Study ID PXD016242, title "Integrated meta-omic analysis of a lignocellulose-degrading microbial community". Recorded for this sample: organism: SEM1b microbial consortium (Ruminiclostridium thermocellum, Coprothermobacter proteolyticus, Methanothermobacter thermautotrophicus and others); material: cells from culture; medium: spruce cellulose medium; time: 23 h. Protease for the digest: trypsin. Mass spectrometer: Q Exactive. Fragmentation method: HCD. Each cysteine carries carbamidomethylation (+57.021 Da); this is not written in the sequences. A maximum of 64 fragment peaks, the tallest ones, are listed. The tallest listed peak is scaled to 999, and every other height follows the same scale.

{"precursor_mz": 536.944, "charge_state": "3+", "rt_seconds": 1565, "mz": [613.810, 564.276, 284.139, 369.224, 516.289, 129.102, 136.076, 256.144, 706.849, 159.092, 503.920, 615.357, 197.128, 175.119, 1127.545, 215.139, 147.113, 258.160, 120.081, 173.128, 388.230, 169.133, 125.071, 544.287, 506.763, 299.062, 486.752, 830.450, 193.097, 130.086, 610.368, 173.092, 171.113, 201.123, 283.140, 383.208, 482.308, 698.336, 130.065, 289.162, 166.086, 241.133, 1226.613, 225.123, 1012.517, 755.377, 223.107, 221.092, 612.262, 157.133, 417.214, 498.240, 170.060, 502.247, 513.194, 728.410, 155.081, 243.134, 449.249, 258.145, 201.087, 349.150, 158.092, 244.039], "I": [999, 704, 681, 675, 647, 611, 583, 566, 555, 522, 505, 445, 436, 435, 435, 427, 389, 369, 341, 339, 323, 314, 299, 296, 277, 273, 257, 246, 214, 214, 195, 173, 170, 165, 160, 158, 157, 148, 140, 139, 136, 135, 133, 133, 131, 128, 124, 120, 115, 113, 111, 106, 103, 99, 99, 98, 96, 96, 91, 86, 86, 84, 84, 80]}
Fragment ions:
175.12 → y1
289.16 → y2
388.23 → y3
516.29 → y4
615.36 → y5
449.25 → y8^2
1012.52 → y9
506.76 → y9^2
1127.55 → y10
564.28 → y10^2
1226.61 → y11
613.81 → y11^2
706.85 → y12^2
755.38 → y13^2
503.92 → y13^3
197.13 → b2
383.21 → b3
158.09 → y1-17
698.34 → y12-17^2
169.13 → a2
256.14 → internal PW-28
283.14 → internal N[-17.0265]GK
284.14 → internal PW
159.09 → immonium W
Sequence: VPWVDDN[-17.0265]GKVQVNR - 0.75